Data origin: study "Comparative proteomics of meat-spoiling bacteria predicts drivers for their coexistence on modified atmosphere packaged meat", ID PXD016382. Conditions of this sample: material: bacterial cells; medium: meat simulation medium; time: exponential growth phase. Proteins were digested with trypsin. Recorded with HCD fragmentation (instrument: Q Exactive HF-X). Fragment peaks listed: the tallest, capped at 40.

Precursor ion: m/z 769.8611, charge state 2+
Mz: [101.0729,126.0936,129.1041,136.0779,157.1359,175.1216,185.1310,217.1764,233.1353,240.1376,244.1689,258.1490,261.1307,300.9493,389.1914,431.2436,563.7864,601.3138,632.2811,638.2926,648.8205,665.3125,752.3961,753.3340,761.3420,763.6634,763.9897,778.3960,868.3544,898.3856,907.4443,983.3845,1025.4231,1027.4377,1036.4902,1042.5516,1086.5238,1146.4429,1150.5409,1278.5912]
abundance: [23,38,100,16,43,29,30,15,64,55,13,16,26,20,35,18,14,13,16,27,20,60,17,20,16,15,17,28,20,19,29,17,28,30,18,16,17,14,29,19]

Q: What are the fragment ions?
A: 233.1353 [a2], 665.3125 [y6], 389.1914 [b3], 907.4443 [y8], 175.1216 [y1], 1150.5409 [y10], 778.3960 [y7], 261.1307 [b2], 101.0729 [immonium Q], 1278.5912 [y11], 431.2436 [y4], 1036.4902 [y9], 761.3420 [precursor-NH3(2+)], 632.2811 [b5], 601.3138 [y6-CH4SO]

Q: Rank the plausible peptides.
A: M(ox)LQNEEISM(ox)GQAR
ID confidence: confident, 99%
Lower-ranked matches: none

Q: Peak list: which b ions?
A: b2, b3 and b5.

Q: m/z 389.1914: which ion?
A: That peak, m/z 389.1914, is b3: the first 3 residues (MLQ), charge 1+.

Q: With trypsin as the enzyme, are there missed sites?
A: No missed cleavages.